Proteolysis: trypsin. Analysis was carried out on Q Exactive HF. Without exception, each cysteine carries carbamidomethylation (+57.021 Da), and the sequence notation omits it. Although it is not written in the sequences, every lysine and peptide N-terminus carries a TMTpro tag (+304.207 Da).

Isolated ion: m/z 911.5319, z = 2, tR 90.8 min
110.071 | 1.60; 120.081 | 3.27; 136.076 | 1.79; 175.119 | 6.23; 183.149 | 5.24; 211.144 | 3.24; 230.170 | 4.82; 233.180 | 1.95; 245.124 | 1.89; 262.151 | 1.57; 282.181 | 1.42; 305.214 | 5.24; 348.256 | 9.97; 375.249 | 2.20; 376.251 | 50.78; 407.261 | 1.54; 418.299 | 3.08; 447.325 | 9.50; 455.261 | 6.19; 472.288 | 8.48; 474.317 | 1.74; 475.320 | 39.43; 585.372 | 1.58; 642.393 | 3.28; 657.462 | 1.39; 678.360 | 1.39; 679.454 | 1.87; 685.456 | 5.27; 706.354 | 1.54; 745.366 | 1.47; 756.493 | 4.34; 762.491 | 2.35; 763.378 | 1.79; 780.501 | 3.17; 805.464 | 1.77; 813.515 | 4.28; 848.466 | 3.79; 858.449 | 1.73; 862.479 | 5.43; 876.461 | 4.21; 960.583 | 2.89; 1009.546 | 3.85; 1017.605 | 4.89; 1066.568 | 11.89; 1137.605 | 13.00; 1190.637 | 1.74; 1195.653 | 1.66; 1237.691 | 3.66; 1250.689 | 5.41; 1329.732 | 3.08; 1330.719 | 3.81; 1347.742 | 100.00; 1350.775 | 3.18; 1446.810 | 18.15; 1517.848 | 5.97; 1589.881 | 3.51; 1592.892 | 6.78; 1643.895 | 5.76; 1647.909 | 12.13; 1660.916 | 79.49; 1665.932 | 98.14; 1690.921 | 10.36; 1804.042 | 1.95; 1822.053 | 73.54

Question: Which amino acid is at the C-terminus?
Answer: Arginine, i.e. R.

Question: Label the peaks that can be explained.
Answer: y1 = 175.119 | y2 = 262.151 | y4 = 472.288 | y5 = 585.372 | y6 = 642.393 | y7 = 805.464 | y8 = 862.479 | y9 = 1009.546 | y10 = 1066.568 | y11 = 1137.605 | y12 = 1250.689 | y13 = 1347.742 | y14 = 1446.810 | b1 = 376.251 | b2 = 475.320 | b4 = 685.456 | b5 = 756.493 | b6 = 813.515 | b7 = 960.583 | b8 = 1017.605 | b10 = 1237.691 | b11 = 1350.775 | y2-NH3 = 245.124 | y4-NH3 = 455.261 | y13-H2O = 1329.732 | y13-NH3 = 1330.719 | a1 = 348.256 | a2 = 447.325 | a4 = 657.462 | precursor = 1822.053 | internal PL-CO = 183.149 | internal PL = 211.144 | internal PLA = 282.181 | immonium F = 120.081 | immonium Y = 136.076 | cleaved tag = 305.214

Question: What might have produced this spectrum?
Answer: AVPLAGFGYGLPISR
Assignment confidence: confident
Other contenders: none close